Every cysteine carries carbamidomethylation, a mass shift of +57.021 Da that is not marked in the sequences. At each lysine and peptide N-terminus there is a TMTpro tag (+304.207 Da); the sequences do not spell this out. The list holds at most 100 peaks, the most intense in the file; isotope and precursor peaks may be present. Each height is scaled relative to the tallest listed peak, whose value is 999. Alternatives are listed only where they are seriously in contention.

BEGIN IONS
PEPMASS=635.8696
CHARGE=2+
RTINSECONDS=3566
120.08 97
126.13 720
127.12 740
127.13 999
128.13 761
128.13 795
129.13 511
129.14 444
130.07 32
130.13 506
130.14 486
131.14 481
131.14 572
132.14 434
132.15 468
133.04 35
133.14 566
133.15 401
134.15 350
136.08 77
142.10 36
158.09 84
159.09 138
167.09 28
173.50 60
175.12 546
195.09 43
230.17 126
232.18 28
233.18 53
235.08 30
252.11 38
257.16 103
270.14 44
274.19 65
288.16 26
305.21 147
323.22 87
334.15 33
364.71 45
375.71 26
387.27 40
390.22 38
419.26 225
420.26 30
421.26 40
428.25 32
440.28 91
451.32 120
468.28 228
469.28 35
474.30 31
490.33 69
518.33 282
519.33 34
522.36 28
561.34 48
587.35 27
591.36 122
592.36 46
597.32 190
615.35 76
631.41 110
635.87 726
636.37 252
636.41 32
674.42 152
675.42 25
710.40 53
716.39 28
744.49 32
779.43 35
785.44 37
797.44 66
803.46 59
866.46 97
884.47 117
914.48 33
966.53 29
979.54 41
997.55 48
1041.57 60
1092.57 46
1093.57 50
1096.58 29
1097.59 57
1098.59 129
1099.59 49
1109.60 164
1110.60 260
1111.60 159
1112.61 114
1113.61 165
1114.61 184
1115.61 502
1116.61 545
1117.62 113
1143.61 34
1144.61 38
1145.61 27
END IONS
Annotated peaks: reporter ion at 126.13; reporter ion at 127.12; reporter ion at 127.13; reporter ion at 128.13; reporter ion at 128.13; reporter ion at 129.13; reporter ion at 129.14; reporter ion at 130.13; reporter ion at 130.14; reporter ion at 131.14; reporter ion at 131.14; reporter ion at 132.14; reporter ion at 132.15; reporter ion at 133.14; reporter ion at 133.15; reporter ion at 134.15; Y immonium at 136.08; y1-NH3 at 158.09; y1 at 175.12; y2-NH3 at 257.16; int. ISS-H2O at 270.14; y2 at 274.19; int. ISS at 288.16; whole tag at 305.21; y3 at 387.27; a1 at 440.28; b1 at 468.28; b1 isotope at 469.28; y4 at 474.30; y5 at 561.34; b2 at 597.32; parent++ at 635.87; parent++ isotope at 636.37; y6 at 674.42; y6 isotope at 675.42; b3 at 710.40; b4-H2O at 779.43; b4 at 797.44; y7 at 803.46; b5-H2O at 866.46; b5 at 884.47; b6-H2O at 979.54; b6 at 997.55
Call: YEISSLVR
Confidence: almost certain
Mods: only the fixed ones | Chemical formula: C51[13C]7H96N12[15N]2O17 | Matched intensity: 71% | Bond coverage: 7 of 7 | Order not fixed by the main ion series: none
Likely also present: YFTCDEGHGIFVR [z=3] - y3 at 421.26; y5 at 591.36; b2 at 615.35; b3 at 716.39; y7 at 785.44; y8 at 914.48

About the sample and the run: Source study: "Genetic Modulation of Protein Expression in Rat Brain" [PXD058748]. Biological source: Rattus norvegicus. Recorded for this sample: material: whole brain. Proteins were digested with trypsin. Fragmentation was carried out by HCD, with Orbitrap Fusion as the instrument.